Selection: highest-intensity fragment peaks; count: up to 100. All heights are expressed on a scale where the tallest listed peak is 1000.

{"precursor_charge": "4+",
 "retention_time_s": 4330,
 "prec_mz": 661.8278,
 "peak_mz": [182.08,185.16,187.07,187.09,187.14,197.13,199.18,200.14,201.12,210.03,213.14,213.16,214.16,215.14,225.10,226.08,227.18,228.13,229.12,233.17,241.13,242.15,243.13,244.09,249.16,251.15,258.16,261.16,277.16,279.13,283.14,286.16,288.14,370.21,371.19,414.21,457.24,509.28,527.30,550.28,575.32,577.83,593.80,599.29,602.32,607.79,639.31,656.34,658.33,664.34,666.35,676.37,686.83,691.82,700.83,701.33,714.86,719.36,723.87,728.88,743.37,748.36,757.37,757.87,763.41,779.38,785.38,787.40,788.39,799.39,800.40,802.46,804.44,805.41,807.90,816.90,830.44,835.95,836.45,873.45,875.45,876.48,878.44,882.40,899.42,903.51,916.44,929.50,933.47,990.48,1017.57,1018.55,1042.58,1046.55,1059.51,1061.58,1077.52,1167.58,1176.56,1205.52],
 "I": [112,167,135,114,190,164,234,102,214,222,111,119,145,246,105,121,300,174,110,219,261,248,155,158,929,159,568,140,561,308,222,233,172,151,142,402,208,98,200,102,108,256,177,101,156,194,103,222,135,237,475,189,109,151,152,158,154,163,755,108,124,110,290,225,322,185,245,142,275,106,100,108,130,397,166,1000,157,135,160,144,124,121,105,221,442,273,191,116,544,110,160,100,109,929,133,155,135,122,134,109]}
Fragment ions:
ion	m/z
y15(2+)	816.90
y13(2+)	723.87
a2	258.16
y12(2+)	666.35
b7	899.42
b3	414.21
y14(2+)	788.39
y2-H2O	215.14
b6	785.38
b2	286.16
b5	656.34
b7-NH3	882.40
y4	457.24
b4	527.30
y14-H2O(2+)	779.38
y15-H2O(2+)	807.90
y9	1017.57
internal-N[Deamidated]GA	244.09
y10(2+)	602.32
y13-H2O(2+)	714.86
y3	370.21
y16(2+)	873.45
internal-QLE	371.19
y19(2+)	1059.51
y7	804.44
b5-NH3	639.31
y9(2+)	509.28
Best candidate: WVQLEENLGEN[Deamidated]GAWGRPHLSHLT
Match probability: 99%
Other candidates: nothing close
Mods: deamidation on N11
Elemental formula: C118H174N34O36
Intensity explained: 34%
From protein: Band 3 anion transport protein (SLC4A1, P02730)
Protein positions: 81-103
Organism: Homo sapiens
Measured neutral mass: 2643.282 Da
Residues whose order the peaks leave open: W1-V2, G12-A13, G15-R16, P17-L19, H21-T23

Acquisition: The sample material stems from Homo sapiens. Sample conditions: material: lung tissue; clinical group: adjacent non-malignant lung tissue; method: nanoLC-MS/MS, Q Exactive Plus, data-dependent, label-free. Fragmented by HCD.